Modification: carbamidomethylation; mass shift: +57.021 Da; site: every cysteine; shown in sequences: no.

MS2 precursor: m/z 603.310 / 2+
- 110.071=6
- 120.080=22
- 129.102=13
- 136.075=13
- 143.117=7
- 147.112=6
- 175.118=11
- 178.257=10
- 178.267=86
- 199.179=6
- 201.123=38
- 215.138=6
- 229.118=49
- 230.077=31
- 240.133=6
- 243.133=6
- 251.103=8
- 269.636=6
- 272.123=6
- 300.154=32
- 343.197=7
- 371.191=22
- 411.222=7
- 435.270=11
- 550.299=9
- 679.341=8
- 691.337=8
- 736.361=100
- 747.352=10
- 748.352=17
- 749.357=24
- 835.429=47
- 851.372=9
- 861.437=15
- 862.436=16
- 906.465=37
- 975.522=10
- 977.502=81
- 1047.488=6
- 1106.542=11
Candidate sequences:
- VEAAVGEDLFR [99%]
Intensity explained: 60% | Bond coverage: 9 of 10 | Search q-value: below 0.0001 | Precursor neutral mass: 1204.605 Da
Marked peaks: 736.361 [y6]; 977.502 [y9]; 229.118 [b2]; 835.429 [y7]; 201.123 [a2]; 906.465 [y8]; 300.154 [b3]; 371.191 [b4]; 120.080 [imm. F]; 1106.542 [y10]; 435.270 [y3]; 175.118 [y1]; 550.299 [y4]; 679.341 [y5]; 343.197 [a4]; 272.123 [int EAA]

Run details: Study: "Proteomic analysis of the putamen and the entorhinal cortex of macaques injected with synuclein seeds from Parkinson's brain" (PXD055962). The sample: organism: Papio (baboon). Enzyme: trypsin. The peptide ions were fragmented by HCD; the mass spectrometer was Orbitrap Fusion Lumos.